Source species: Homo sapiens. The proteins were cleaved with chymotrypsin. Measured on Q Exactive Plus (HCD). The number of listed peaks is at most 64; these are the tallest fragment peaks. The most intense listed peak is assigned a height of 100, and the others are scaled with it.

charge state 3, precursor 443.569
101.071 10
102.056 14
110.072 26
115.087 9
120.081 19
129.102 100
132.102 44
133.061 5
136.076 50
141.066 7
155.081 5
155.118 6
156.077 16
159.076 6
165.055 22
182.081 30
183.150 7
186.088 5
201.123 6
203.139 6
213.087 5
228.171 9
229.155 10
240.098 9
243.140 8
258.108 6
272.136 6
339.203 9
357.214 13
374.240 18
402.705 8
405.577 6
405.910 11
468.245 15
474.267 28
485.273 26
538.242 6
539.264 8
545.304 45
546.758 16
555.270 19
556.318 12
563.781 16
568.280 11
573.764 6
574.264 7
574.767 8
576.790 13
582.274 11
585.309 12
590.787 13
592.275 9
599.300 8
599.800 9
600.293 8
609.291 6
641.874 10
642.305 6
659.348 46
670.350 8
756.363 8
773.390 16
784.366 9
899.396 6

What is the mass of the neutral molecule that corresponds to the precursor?
Applying (m/z − 1.00728) × 3 yields 1327.685 Da.

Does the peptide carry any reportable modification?
Modifications to report: none.

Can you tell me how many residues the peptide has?
12 residues long.

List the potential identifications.
- KVEQANNARDAL 0.99

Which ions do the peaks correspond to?
659.348,y6
545.304,y5
132.102,y1
474.267,y4
485.273,b4
555.270,b10-NH3^2+
563.781,b10^2+
773.390,y7
468.245,b4-NH3
102.056,imm E
590.787,b11-NH3^2+
357.214,b3
101.071,imm Q
228.171,b2
599.800,b11^2+ M+1
339.203,b3-H2O
599.300,b11^2+
243.140,b4^2+
756.363,y7-NH3
670.350,b6
203.139,y2

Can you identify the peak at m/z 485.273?
It is b4 at m/z 485.273: the first 4 residues (KVEQ), charge 1+.

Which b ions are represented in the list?
b2, b3, b4, b6, b10 and b11.